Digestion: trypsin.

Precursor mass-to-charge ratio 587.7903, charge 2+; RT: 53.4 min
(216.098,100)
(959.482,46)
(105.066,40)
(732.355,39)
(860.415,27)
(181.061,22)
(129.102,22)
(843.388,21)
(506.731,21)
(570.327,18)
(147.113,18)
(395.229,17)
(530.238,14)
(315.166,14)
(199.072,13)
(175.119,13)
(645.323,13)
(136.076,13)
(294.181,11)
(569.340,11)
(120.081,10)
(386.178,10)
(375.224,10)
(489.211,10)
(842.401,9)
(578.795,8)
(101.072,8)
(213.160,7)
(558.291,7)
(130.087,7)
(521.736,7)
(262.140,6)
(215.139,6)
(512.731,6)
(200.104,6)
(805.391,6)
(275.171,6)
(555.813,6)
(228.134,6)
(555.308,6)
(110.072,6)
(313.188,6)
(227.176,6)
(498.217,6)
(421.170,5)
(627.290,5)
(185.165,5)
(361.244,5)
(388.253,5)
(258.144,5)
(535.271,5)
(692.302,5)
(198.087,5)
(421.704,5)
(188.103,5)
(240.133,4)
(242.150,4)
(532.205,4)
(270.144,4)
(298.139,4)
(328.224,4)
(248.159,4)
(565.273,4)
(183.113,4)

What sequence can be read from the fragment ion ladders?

Charge 2+ and m/z 587.7903 put the neutral mass of the precursor at 1173.566 Da.

Series: y; read from: C-terminus; start: water plus a proton (19.018):
y1 147.113: +128.095 = K
y2 294.181: +147.068 = F
y3 395.229: +101.048 = T
y4 558.291: +163.062 = Y
y5 645.323: +87.032 = S
y6 732.355: +87.032 = S
y7 860.415: +128.060 = Q
y8 959.482: +99.067 = V
Final y -> MH+: 215.09 = a gap, perhaps N + T, or Q + S

Take a proton (1.007) as the start and read the b series from the N-terminus:
b2 216.098: +215.091 = a gap, perhaps N + T, or Q + S
b3 315.166: +99.068 = V

Reading, N- to C-terminus: <215.091>VQSSYTFK (unresolved stretches are given as masses).

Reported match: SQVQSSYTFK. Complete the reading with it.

215.091 Da is SQ, whose residues add up to 215.091.
Calculated mass 1173.567 Da; observed 1173.566 Da.

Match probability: 99%
Fragment annotation:
147.113 → y1
294.181 → y2
395.229 → y3
558.291 → y4
645.323 → y5
732.355 → y6
860.415 → y7
959.482 → y8
216.098 → b2
315.166 → b3
129.102 → y1-H2O
130.087 → y1-NH3
842.401 → y7-H2O
843.388 → y7-NH3
421.704 → y7-H2O²⁺
535.271 → y9-H2O²⁺
198.087 → b2-H2O
199.072 → b2-NH3
298.139 → b3-NH3
188.103 → a2
228.134 → internal-QV
101.072 → immonium Q
120.081 → immonium F
136.076 → immonium Y